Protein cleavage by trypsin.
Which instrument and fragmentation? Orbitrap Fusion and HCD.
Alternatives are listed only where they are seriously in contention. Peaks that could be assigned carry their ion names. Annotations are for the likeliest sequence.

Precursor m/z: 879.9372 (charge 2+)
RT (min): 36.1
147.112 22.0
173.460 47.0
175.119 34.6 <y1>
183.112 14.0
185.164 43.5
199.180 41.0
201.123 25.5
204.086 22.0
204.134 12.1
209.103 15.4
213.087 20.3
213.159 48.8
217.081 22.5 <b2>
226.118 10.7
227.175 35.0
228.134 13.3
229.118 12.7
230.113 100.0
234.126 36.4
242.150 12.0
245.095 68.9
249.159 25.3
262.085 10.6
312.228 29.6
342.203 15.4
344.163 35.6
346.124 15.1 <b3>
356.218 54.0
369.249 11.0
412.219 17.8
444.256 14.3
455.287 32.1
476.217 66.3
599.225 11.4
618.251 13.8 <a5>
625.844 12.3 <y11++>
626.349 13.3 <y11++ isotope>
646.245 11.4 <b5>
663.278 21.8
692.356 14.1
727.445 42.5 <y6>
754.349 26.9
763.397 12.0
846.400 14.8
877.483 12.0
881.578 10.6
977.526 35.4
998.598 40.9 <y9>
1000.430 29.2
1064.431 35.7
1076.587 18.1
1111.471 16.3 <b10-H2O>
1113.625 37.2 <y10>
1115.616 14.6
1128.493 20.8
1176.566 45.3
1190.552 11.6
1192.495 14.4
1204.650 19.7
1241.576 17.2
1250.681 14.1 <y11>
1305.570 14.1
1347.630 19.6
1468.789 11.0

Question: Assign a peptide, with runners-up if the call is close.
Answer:
  SEEYHDGTIPLQTLR	0.99
Likely also present: LIEVIQGENTPDEM[Oxidation]R [z=2] - 227.175 is b2, 356.218 is b3, 455.287 is b4, 663.278 is y5, 1064.431 is y9, 1192.495 is y10, 1305.570 is y11